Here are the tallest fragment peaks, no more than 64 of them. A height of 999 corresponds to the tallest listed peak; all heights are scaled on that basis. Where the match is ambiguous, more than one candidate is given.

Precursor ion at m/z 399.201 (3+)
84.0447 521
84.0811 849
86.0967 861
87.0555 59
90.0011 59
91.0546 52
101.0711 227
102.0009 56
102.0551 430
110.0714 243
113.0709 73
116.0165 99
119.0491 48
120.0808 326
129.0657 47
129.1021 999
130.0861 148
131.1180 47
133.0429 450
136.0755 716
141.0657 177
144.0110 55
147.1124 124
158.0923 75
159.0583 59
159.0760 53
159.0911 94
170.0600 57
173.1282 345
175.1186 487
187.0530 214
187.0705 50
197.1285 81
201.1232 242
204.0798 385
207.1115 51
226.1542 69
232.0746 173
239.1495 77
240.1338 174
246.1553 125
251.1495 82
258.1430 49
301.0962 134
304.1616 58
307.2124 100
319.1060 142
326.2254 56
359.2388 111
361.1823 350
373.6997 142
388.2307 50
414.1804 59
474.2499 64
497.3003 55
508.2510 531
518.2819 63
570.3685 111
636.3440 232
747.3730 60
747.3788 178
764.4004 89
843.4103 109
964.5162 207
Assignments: imm. E-H2O (84.0447) | imm. K-NH3 (84.0811) | imm. L/I (86.0967) | imm. Q (101.0711) | imm. E (102.0551) | imm. F (120.0808) | a1 (133.0429) | internal AS-H2O (141.0657) | y1-NH3 (158.0923) | internal AS (159.0760) | internal SL-CO (173.1282) | y1 (175.1186) | internal GE (187.0705) | internal SL (201.1232) | a2 (204.0798) | b2 (232.0746) | b3-H2O (301.0962) | y2 (304.1616) | b3 (319.1060) | y3 (361.1823) | y6-H2O^2+ (373.6997) | b4-H2O (414.1804) | y8-NH3^2+ (474.2499) | y4 (508.2510) | y9^2+ (518.2819) | y5 (636.3440) | y6-NH3 (747.3788) | y6 (764.4004) | y8 (964.5162)
Candidates, best first:
1. C(+57.02)ASLQKFGER, probability 65%
2. C(+57.02)ASIQKFGER, probability 35%
Neutral mass: 1194.581 Da

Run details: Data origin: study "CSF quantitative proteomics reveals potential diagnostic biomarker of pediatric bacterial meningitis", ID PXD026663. Origin (species): Homo sapiens. Recorded for this sample: material: cerebrospinal fluid. Protein digestion was performed with trypsin. Data were collected on Q Exactive. Fragment m/z values are singly charged equivalents where a charge could be assigned, and as recorded otherwise.